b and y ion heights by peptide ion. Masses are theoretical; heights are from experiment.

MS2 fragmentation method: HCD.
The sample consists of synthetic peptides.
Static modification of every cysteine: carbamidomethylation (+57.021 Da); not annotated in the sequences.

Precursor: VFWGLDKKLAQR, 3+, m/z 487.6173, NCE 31
175.119	12	y1
247.144	10	b2
303.178	1	y2
372.248	9	y6²⁺
374.215	5	y3
429.761	4	y7²⁺
486.303	5	y8²⁺
487.299	13	y4
487.777	8	b8²⁺
514.814	32	y9²⁺
607.854	100	y10²⁺
615.394	6	y5
681.388	36	y11²⁺
743.489	4	y6
858.516	4	y7
1028.621	3	y9

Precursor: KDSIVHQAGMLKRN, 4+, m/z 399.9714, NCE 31
133.061	11	y1
209.132	3	y3²⁺
244.129	11	b2
265.674	15	y4²⁺
289.162	16	y2
331.194	7	y5²⁺
352.191	29	y9³⁺
385.213	11	y10³⁺
395.224	21	y7²⁺
404.719	6	b7²⁺
417.257	60	y3
422.908	7	y11³⁺
444.245	10	b4
451.919	12	y12³⁺
459.253	20	y8²⁺
468.749	27	b9²⁺
490.261	30	y13³⁺
527.782	100	y9²⁺
530.341	48	y4
577.317	43	y10²⁺
633.859	18	y11²⁺
661.381	8	y5
677.375	7	y12²⁺
680.373	6	b6
718.403	18	y6
789.440	23	y7
917.499	19	y8

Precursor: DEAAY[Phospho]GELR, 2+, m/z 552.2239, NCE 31
175.119	15	y1
245.077	98	b2
288.203	23	y2
316.114	34	b3
359.152	1	y5²⁺
387.151	6	b4
394.671	34	y6²⁺
417.246	3	y3
430.189	48	y7²⁺
474.267	40	y4
717.297	87	y5
788.334	100	y6
859.371	97	y7

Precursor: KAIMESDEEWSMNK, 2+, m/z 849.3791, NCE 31
147.113	25	y1
200.139	42	b2
261.156	75	y2
313.223	58	b3
392.196	33	y3
444.264	42	b4
479.228	83	y4
573.307	33	b5
665.308	58	y5
775.365	33	b7
794.350	17	y6
904.408	17	b8
923.393	33	y7
1033.451	50	b9
1038.420	25	y8
1125.452	83	y9
1219.530	33	b10
1254.494	83	y10
1306.562	25	b11
1385.535	100	y11
1437.603	17	b12
1498.619	50	y12
1569.656	42	y13

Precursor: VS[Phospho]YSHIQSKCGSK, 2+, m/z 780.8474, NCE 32
147.113	13	y1
234.145	14	y2
291.166	25	y3
451.197	43	y4
522.766	45	y9²⁺
566.282	29	y10²⁺
579.292	15	y5
647.814	20	y11²⁺
666.324	53	y6
794.383	100	y7
907.467	71	y8
1044.526	26	y9
1131.557	19	y10

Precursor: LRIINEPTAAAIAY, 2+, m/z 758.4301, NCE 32
182.081	42	y1
253.118	34	y2
270.192	3	b2
366.202	4	y3
383.277	2	b3
418.753	4	b7²⁺
469.277	14	b8²⁺
496.361	4	b4
504.795	38	b9²⁺
540.314	68	b10²⁺
575.833	36	b11²⁺
610.404	7	b5
632.375	3	b12²⁺
739.446	24	b6
937.547	8	b8
1008.584	16	b9
1079.621	22	b10
1150.658	100	b11
1263.742	18	b12
1334.779	4	b13

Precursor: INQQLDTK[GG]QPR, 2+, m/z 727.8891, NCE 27
175.119	6	y1
228.134	18	b2
272.172	73	y2
356.193	30	b3
400.230	32	y3
484.251	30	b4
597.336	16	b5
614.326	23	y9²⁺
642.368	20	y4
671.347	51	y10²⁺
712.362	8	b6
743.416	40	y5
858.443	100	y6
971.527	99	y7
1055.548	7	b8
1099.585	61	y8
1183.607	11	b9
1227.644	22	y9

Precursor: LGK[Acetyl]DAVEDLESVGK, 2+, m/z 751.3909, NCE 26
147.113	3	y1
171.113	3	b2
204.134	37	y2
303.203	10	y3
341.218	66	b3
374.198	4	y7²⁺
390.235	30	y4
456.245	40	b4
519.277	15	y5
527.282	23	b5
626.351	20	b6
632.361	16	y6
666.338	50	y12²⁺
694.849	18	y13²⁺
747.388	29	y7
755.393	7	b7
870.420	8	b8
876.431	100	y8
975.499	74	y9
983.504	4	b9
1046.536	62	y10
1112.547	7	b10
1161.563	100	y11
1199.579	3	b11
1298.647	3	b12
1331.669	4	y12
1388.690	10	y13

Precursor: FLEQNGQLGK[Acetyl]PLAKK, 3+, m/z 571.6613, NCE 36
147.113	15	y1
261.160	27	b2
275.208	17	y2
278.694	5	y5²⁺
346.245	18	y3
363.747	2	y6²⁺
390.202	6	b3
392.258	2	y7²⁺
448.800	4	y8²⁺
459.329	7	y4
518.261	5	b4
541.340	3	y10²⁺
556.382	100	y5
598.362	4	y11²⁺
632.304	4	b5
662.391	4	y12²⁺
726.487	10	y6
726.912	6	y13²⁺
783.509	64	y7
896.593	37	y8
1024.651	2	y9
1081.673	11	y10
1195.716	9	y11

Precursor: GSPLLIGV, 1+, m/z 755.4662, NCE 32
175.108	3	y2
242.114	14	b3
288.192	4	y3
355.198	60	b4
401.276	5	y4
468.282	100	b5
581.366	20	b6
611.413	14	y6
638.387	4	b7

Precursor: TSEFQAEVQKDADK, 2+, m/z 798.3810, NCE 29
147.113	25	y1
189.087	21	b2
262.140	22	y2
318.130	50	b3
333.177	26	y3
448.204	25	y4
465.198	18	b4
566.286	8	y10²⁺
576.299	23	y5
593.257	12	b5
639.820	42	y11²⁺
664.294	11	b6
704.357	54	y6
725.328	3	b13²⁺
747.857	18	y13²⁺
793.336	4	b7
803.426	34	y7
892.405	4	b8
932.468	45	y8
1003.505	100	y9
1131.564	36	y10
1263.585	12	b11
1278.632	26	y11
1449.649	8	b13

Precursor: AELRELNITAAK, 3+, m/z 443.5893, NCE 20
147.113	3	y1
195.621	2	y4²⁺
201.087	27	b2
218.150	4	y2
252.163	4	y5²⁺
289.187	8	y3
300.161	2	b5²⁺
309.184	2	y6²⁺
356.703	4	b6²⁺
390.235	36	y4
413.725	12	b7²⁺
470.272	4	b4
503.319	13	y5
508.298	10	y9²⁺
520.790	2	b9²⁺
564.840	100	y10²⁺
599.315	4	b5
617.362	12	y6
629.362	19	y11²⁺
712.399	5	b6
826.442	12	b7

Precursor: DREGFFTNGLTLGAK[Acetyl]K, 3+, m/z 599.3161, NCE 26
147.113	5	y1
279.684	3	y5²⁺
317.218	10	y2
330.208	10	y6²⁺
388.255	10	y3
427.196	4	b7²⁺
445.277	89	y4
512.728	33	b9²⁺
558.361	46	y5
605.268	17	b5
619.794	13	b11²⁺
659.409	100	y6
752.336	33	b6
772.493	5	y7
829.514	19	y8
853.384	17	b7
943.557	11	y9
967.427	11	b8
1024.448	42	b9
1137.532	9	b10

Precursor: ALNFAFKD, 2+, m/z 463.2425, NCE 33
134.045	7	y1
185.128	81	b2
262.140	100	y2
299.171	30	b3
314.160	2	y5²⁺
409.208	90	y3
446.240	7	b4
480.245	67	y4
517.277	2	b5
627.314	44	y5
741.357	77	y6
854.441	7	y7